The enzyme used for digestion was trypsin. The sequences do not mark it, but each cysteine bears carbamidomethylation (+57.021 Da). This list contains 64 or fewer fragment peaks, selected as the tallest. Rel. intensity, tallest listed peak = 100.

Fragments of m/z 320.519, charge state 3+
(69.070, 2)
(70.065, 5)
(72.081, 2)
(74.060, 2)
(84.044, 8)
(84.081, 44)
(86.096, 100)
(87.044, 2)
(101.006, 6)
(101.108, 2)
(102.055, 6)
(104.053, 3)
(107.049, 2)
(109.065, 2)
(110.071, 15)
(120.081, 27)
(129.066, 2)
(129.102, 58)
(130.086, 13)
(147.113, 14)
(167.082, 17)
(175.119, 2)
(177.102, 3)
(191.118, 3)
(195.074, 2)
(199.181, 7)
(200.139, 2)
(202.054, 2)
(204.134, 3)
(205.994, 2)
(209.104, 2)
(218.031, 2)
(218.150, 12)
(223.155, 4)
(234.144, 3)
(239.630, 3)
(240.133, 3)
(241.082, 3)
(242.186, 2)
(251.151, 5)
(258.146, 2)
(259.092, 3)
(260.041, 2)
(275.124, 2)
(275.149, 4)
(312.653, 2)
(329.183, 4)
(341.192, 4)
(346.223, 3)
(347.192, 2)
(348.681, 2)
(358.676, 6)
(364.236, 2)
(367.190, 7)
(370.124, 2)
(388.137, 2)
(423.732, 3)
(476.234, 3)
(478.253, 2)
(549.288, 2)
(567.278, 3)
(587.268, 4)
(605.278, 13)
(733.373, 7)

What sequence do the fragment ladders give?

In neutral form, the 3+ precursor at m/z 320.519 has a mass of 958.535 Da.

Reading the y ions from the C-terminus, with water plus a proton (19.018) as the start:
y1 147.113: +128.095 = K
y2 218.150: +71.037 = A
y3 347.192: +129.042 = E
y4 476.234: +129.042 = E
y5 605.278: +129.044 = E
y6 733.373: +128.095 = K
Between the last y ion and the whole peptide (MH+): 226.17 = perhaps L/I + L/I

Reading, N- to C-terminus: <226.17>KEEEAK (unresolved stretches are given as masses).

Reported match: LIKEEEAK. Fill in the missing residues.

Gap 226.17 -> LI (226.168)
Total: 958.534 Da calculated, 958.535 Da from the precursor.

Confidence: 99%
Assignments: 147.113 = y1, 74.060 = y1 2+, 218.150 = y2, 347.192 = y3, 476.234 = y4, 605.278 = y5, 733.373 = y6, 367.190 = y6 2+, 423.732 = y7 2+, 129.102 = y1-H2O, 130.086 = y1-NH3, 200.139 = y2-H2O, 329.183 = y3-H2O, 587.268 = y5-H2O, 358.676 = y6-NH3 2+, 234.144 = b4-NH3 2+, 199.181 = a2, 240.133 = KE-H2O internal, 241.082 = EE-H2O internal, 242.186 = IK internal, 258.146 = KE internal, 259.092 = EE internal, 370.124 = EEE-H2O internal, 388.137 = EEE internal, 84.044 = imm(E-H2O), 84.081 = imm(K-NH3), 86.096 = imm(L/I), 101.108 = imm(K), 102.055 = imm(E)